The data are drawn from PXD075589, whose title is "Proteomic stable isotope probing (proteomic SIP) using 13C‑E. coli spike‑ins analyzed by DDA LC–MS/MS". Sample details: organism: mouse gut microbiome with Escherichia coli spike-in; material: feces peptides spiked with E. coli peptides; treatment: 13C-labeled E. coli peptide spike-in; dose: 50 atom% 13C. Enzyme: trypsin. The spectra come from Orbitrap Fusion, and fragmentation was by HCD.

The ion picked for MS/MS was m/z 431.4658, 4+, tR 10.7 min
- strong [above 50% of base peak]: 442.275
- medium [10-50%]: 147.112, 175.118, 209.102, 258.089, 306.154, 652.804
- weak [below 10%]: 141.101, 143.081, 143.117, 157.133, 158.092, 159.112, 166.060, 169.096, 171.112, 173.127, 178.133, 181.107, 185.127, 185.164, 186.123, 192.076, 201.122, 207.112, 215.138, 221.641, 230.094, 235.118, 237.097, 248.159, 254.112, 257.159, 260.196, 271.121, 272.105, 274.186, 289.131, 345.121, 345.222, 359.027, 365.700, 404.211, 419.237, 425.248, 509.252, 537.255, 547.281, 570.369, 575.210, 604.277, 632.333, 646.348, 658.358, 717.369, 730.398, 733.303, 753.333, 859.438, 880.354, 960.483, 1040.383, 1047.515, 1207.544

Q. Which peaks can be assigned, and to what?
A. {"y1": 175.118, "y2": 274.186, "y3": 345.222, "y4": 442.275, "y4++": 221.641, "y5": 570.369, "y6": 730.398, "y6++": 365.700, "y7": 859.438, "y8": 960.483, "y9": 1047.515, "y10": 1207.544, "y10++": 604.277, "y11++": 652.804, "y14+++": 537.255, "b4": 419.237, "y1-NH3": 158.092, "y2-NH3": 257.159, "y4-NH3": 425.248, "internal PA-CO": 141.101, "internal AV-CO": 143.117, "internal PA": 169.096, "internal AV": 171.112, "internal AH-CO": 181.107, "internal AH": 209.102, "internal PC(cam)-CO": 230.094, "internal HP": 235.118, "internal PC(cam)": 258.089, "internal C(cam)K": 289.131, "internal PAH": 306.154, "internal PC(cam)S": 345.121, "internal PC(cam)STE": 575.210}

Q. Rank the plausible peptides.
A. LPAHPC(cam)STEC(cam)KPAVR
Confidence: 0.99